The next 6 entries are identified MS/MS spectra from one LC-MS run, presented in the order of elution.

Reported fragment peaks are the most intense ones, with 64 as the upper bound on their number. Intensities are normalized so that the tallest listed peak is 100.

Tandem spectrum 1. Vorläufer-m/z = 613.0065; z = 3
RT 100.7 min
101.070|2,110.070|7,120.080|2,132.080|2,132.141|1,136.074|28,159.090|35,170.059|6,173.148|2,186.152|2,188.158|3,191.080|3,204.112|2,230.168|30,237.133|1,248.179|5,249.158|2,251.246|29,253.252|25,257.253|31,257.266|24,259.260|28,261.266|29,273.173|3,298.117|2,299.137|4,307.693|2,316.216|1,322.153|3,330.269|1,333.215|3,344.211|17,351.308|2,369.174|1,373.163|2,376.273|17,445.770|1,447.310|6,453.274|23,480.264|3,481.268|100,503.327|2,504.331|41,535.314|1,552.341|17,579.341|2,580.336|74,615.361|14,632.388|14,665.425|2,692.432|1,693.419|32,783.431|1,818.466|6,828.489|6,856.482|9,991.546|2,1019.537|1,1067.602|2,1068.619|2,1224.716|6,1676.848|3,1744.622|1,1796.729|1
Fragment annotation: y1 +K(+229.16) (376.273) | y2 +A (447.310) | y3 +G (504.331) | y4 +Q (632.388) | y5 +W (818.466) | b1 +(+229.16)-N (344.211) | b2 +H (481.268) | b3 +V (580.336) | b4 +I (693.419) | b5 +Y (856.482) | b6 +Y (1019.537) | y4-NH3 (615.361) | a1 (316.216) | a2 (453.274) | a3 (552.341) | a4 (665.425) | a5 (828.489) | a6 (991.546) | int HV (237.133) | Imm-Q (101.070) | Imm-H (110.070) | Imm-Y (136.074) | Imm-W (159.090) | cleaved tag (230.168)
Match: (+229.16)-NHVIYYWQGAK(+229.16)
How sure: firm, 99%
Theoretical neutral mass: 1836.0088 Da
Backbone bonds with an ion: 10 of 10
Order not shown by the fragments: none

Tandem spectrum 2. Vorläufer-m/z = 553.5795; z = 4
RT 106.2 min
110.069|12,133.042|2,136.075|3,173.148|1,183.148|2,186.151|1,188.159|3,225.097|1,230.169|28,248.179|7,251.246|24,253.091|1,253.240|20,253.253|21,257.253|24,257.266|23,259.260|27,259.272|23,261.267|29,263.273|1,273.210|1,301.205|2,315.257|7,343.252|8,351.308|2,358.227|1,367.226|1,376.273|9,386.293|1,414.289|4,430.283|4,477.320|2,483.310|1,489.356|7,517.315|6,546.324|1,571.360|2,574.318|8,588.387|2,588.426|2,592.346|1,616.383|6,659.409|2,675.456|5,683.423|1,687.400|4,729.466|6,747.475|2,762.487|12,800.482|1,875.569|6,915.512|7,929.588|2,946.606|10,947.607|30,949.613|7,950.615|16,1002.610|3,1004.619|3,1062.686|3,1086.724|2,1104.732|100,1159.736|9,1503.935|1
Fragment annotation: y1 +K(+229.16) (376.273) | y2 +T (477.320) | y3 +D (592.346) | y5 +IK(+229.16) (1062.686) | y6 +P (1159.736) | b1 +(+229.16)-A (301.205) | b2 +I (414.289) | b3 +C(+57.02) (574.318) | b4 +I (687.400) | b5 +L (800.482) | b6 +D (915.512) | a1 (273.210) | a2 (386.293) | a3 (546.324) | a4 (659.409) | Imm-H (110.069) | Imm-C(cam) (133.042) | cleaved tag (230.169)
Match: (+229.16)-AIC(+57.02)ILDHPIK(+229.16)DTK(+229.16)
How sure: good, 90%
Theoretical neutral mass: 2210.3065 Da
Backbone bonds with an ion: 11 of 12
Order not shown by the fragments: I9-K10

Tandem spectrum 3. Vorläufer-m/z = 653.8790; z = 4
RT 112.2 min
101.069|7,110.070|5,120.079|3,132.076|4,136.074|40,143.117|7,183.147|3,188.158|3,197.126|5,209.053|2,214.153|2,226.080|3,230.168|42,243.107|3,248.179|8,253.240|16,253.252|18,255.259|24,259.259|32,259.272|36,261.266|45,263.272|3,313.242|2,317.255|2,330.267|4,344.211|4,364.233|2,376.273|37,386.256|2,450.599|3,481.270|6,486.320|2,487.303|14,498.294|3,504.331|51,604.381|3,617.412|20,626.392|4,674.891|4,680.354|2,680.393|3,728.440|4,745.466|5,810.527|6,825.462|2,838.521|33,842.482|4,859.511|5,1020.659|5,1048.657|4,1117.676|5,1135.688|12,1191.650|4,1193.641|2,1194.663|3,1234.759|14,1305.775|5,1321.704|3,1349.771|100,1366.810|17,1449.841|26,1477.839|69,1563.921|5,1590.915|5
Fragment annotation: y1 +K(+229.16) (376.273) | y2 +Q (504.331) | y3 +L (617.412) | y4 +Q (745.466) | y5 +N (859.511) | b1 +(+229.16)-N (344.211) | b2 +H (481.270) | b3 +K(+229.16) (838.521) | b5 +PL (1048.657) | b6 +S (1135.688) | b7 +V (1234.759) | b8 +D (1349.771) | b8^3+ (450.599) | b9 +Q (1477.839) | b10 +I (1590.915) | y2-H2O (486.320) | y2-NH3 (487.303) | y4-NH3 (728.440) | y5-NH3 (842.482) | b6-H2O (1117.676) | a3 (810.527) | a5 (1020.659) | a9 (1449.841) | int NQ (243.107) | Imm-Q (101.069) | Imm-H (110.070) | Imm-Y (136.074) | cleaved tag (230.168)
Match: (+229.16)-NHK(+229.16)PLSVDQIYNQLQK(+229.16)
How sure: firm, 99%
Theoretical neutral mass: 2611.5055 Da
Backbone bonds with an ion: 14 of 15
Order not shown by the fragments: P4-L5

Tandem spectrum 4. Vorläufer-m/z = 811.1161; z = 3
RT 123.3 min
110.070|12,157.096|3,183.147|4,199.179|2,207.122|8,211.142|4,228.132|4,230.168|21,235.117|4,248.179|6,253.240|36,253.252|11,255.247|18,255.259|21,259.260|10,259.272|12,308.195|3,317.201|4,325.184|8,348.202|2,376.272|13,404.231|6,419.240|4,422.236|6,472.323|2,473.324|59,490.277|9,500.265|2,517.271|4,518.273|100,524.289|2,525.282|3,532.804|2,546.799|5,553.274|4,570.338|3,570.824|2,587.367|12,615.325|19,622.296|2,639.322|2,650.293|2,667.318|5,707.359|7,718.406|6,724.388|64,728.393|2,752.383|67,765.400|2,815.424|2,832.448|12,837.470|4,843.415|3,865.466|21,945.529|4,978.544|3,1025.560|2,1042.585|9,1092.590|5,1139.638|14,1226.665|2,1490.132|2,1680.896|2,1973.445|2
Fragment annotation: y1 +K(+229.16) (376.272) | y2 +P (473.324) | y3 +N (587.367) | y4 +M (718.406) | y5 +N (832.448) | y6 +L (945.529) | y7 +P (1042.585) | y8 +P (1139.638) | y9 +S (1226.665) | b1 +(+229.16)-S (317.201) | b2 +S (404.231) | b3 +N (518.273) | b4 +P (615.325) | b5 +H (752.383) | b6 +I (865.466) | b7 +L (978.544) | b8 +N (1092.590) | b8^2+ (546.799) | y3-NH3 (570.338) | y5-NH3 (815.424) | y7-NH3 (1025.560) | b3-H2O (500.265) | a3 (490.277) | a5 (724.388) | a6 (837.470) | int PL-CO (183.147) | int PH-CO (207.122) | int PL (211.142) | int LN (228.132) | int PH (235.117) | int PPL (308.195) | int PLN (325.184) | int PHI (348.202) | int PPLN (422.236) | int PPLNM (553.274) | int PPLNMN (667.318) | Imm-H (110.070) | cleaved tag (230.168)
Match: (+229.16)-SSNPHILNISPPLNMNPK(+229.16)
How sure: firm, 99%
Theoretical neutral mass: 2430.3459 Da
Backbone bonds with an ion: 17 of 17
Order not shown by the fragments: none

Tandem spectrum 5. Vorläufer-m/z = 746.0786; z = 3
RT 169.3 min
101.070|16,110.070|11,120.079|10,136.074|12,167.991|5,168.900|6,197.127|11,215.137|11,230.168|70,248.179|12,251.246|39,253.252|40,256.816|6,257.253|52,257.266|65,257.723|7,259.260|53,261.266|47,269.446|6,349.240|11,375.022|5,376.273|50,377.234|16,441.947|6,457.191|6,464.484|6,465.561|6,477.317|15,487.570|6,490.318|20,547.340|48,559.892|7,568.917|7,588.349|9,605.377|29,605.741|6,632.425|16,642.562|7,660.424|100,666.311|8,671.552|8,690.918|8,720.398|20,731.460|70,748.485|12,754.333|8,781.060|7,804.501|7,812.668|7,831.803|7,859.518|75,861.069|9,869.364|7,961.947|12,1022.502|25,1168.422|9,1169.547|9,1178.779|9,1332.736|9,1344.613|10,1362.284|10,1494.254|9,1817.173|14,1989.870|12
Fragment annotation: y1 +K(+229.16) (376.273) | y2 +T (477.317) | y3 +Q (605.377) | y4 +D (720.398) | y7 +GNM (1022.502) | b1 +(+229.16)-F (377.234) | b2 +I (490.318) | b3 +G (547.340) | b4 +I (660.424) | b5 +A (731.460) | b6 +Q (859.518) | y3-NH3 (588.349) | a1 (349.240) | a4 (632.425) | Imm-Q (101.070) | Imm-F (120.079) | cleaved tag (230.168)
Match: (+229.16)-FIGIAQIELGNMDQTK(+229.16)
How sure: firm, 99%
Theoretical neutral mass: 2235.2339 Da
Backbone bonds with an ion: 11 of 15
Order not shown by the fragments: I7-L9, G10-M12

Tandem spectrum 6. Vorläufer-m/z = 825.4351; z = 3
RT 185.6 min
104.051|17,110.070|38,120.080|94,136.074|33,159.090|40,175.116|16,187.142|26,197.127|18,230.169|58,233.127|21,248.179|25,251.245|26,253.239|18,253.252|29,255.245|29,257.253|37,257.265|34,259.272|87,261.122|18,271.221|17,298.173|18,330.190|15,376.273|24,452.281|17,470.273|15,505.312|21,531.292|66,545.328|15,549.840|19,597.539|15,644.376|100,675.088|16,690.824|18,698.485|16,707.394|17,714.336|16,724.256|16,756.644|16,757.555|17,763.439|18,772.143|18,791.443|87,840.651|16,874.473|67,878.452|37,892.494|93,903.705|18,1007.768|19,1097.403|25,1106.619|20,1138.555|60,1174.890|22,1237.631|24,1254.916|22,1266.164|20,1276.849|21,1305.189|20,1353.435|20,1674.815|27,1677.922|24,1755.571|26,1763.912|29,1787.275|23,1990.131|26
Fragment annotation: y1 +K(+229.16) (376.273) | y2 +E (505.312) | y4 +AM (707.394) | y6 +GN (878.452) | y8 +PY (1138.555) | y9 +V (1237.631) | b3 +(+229.16)-VSD (531.292) | b4 +I (644.376) | b5 +F (791.443) | b6 +T (892.494) | b8 +IT (1106.619) | b6-H2O (874.473) | Imm-M (104.051) | Imm-F (120.080) | Imm-Y (136.074) | cleaved tag (230.169)
Match: (+229.16)-VSDIFTITMVPYGNAMEK(+229.16)
How sure: firm, 99%
Theoretical neutral mass: 2473.3003 Da
Backbone bonds with an ion: 11 of 17
Order not shown by the fragments: V1-D3, I7-T8, P11-Y12, G13-N14, A15-M16

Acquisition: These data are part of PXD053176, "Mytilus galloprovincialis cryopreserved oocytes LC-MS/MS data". The sample was sourced from Mytilus galloprovincialis. Sample conditions: material: oocytes; multiplexed conditions: seawater control, DMSO 1.5 M, ethylene glycol 1.5 M, each cryoprotectant with flash freezing or monitored slow freezing; fraction: 7. Digested with trypsin. Instrument | LTQ Orbitrap Elite.